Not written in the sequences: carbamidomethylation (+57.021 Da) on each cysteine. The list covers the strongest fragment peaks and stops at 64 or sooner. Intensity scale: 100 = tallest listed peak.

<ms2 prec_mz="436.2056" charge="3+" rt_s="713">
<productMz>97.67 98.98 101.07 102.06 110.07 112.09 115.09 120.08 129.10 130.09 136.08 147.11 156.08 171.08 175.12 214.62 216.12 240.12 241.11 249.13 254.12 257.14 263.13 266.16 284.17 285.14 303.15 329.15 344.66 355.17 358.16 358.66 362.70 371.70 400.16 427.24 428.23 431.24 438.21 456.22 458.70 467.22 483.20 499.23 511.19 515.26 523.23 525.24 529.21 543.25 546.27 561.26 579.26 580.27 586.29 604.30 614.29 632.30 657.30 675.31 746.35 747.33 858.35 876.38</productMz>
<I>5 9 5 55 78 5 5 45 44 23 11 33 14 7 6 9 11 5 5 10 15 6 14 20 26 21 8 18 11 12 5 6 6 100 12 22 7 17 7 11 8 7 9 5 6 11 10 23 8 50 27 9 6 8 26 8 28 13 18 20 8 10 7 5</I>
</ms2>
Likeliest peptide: ESRTSAEN[+0.9840]FHK
Posterior probability: 0.99
PTMs: deamidation on N8; Formula: C54H83N17O21; Calculated mass: 1305.5949 Da; Precursor error: +0.0 ppm; Bond coverage: 6 of 10; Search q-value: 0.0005
Fragment ions: 147.11 (y_1), 284.17 (y_2), 431.24 (y_3), 216.12 (y_3^2), 546.27 (y_4), 675.31 (y_5), 746.35 (y_6), 561.26 (b_5), 632.30 (b_6), 876.38 (b_8), 129.10 (y_1-18), 130.09 (y_1-17), 266.16 (y_2-18), 657.30 (y_5-18), 329.15 (y_5-18^2), 580.27 (y_10-18^2), 355.17 (b_3-18), 456.22 (b_4-18), 543.25 (b_5-18), 614.29 (b_6-18), 858.35 (b_8-18), 102.06 (a_1), 604.30 (a_6), 257.14 (internal-FH-28), 285.14 (internal-FH), 400.16 (internal-N[+0.9840]FH), 529.21 (internal-EN[+0.9840]FH), 110.07 (imm(H)), 112.09 (imm(R-17)), 120.08 (imm(F))

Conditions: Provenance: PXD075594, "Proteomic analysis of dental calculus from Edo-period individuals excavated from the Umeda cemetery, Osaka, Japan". The sample: organism: Homo sapiens; material: dental calculus (archaeological). Proteins were digested with trypsin. The spectra come from Q Exactive Plus, and fragmentation was by HCD.